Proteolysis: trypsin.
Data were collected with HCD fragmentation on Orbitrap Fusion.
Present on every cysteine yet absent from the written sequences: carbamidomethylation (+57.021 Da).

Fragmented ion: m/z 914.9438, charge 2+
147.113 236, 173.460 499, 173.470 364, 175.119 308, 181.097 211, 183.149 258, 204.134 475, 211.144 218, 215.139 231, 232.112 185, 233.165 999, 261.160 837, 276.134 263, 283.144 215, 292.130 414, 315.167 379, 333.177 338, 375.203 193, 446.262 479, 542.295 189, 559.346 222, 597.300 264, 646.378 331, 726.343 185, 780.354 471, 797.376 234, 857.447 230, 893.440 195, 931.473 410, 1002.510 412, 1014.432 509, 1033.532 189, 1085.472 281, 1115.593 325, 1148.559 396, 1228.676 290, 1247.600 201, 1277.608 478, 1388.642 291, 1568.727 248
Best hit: unidentified
Precursor neutral mass: 1827.873 Da